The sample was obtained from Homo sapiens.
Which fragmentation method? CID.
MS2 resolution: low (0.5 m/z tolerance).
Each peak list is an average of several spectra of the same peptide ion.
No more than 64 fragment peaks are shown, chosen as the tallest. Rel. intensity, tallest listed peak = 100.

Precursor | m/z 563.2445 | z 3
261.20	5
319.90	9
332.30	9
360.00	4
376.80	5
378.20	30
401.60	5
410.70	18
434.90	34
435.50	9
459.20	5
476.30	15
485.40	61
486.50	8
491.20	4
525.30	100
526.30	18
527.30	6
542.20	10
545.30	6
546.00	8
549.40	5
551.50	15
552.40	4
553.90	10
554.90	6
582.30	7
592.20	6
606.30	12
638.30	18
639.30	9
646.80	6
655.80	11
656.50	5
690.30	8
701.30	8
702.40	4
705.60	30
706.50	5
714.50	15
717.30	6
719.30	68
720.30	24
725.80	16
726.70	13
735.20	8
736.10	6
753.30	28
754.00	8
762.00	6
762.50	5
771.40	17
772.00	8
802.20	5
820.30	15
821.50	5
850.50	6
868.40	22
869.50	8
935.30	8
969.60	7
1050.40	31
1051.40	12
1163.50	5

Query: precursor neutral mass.
M = (m/z − 1.00728) × 3 = 1686.712 Da.

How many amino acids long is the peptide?
14 residues in total.

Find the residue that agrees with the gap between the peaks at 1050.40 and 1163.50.
For a gap of 113.10, the match is leucine or isoleucine (L/I), with residue mass 113.08.

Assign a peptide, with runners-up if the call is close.
FLDDDITDDIM[+15.9949]C[+57.0215]AK
Confidence in the match: firm, 99%

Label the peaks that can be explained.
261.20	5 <b2+>
319.90	9 <y5++>
332.30	9 <?>
360.00	4 <?>
376.80	5 <?>
378.20	30 <y3+>
401.60	5 <?>
410.70	18 <b7++>
434.90	34 <y7++>
435.50	9 <?>
459.20	5 <b8-H2O++>
476.30	15 <y8-H2O++>
485.40	61 <y8++>
486.50	8 <?>
491.20	4 <b4+>
525.30	100 <y4+>
526.30	18 <y4+ isotope>
527.30	6 <?>
542.20	10 <y9++>
545.30	6 <?>
546.00	8 <?>
549.40	5 <?>
551.50	15 <?>
552.40	4 <?>
553.90	10 <?>
554.90	6 <?>
582.30	7 <b10++>
592.20	6 <?>
606.30	12 <b5+>
638.30	18 <y5+>
639.30	9 <y5+ isotope>
646.80	6 <b11-H2O++>
655.80	11 <b11++>
656.50	5 <?>
690.30	8 <?>
701.30	8 <b6-H2O+>
702.40	4 <b6-H2O+ isotope>
705.60	30 <?>
706.50	5 <?>
714.50	15 <y12++>
717.30	6 <?>
719.30	68 <b6+>
720.30	24 <b6+ isotope>
725.80	16 <?>
726.70	13 <?>
735.20	8 <?>
736.10	6 <?>
753.30	28 <y6+>
754.00	8 <?>
762.00	6 <?>
762.50	5 <?>
771.40	17 <?>
772.00	8 <?>
802.20	5 <?>
820.30	15 <b7+>
821.50	5 <?>
850.50	6 <?>
868.40	22 <y7+>
869.50	8 <y7+ isotope>
935.30	8 <b8+>
969.60	7 <?>
1050.40	31 <b9+>
1051.40	12 <b9+ isotope>
1163.50	5 <b10+>

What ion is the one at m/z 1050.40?
You are looking at b9+ at m/z 1050.40, which corresponds to the first 9 residues (FLDDDITDD), charge 1+.

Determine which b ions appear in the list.
b2, b4, b5, b6, b7, b8, b9, b10 and b11.

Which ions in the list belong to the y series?
y3, y4, y5, y6, y7, y8, y9 and y12.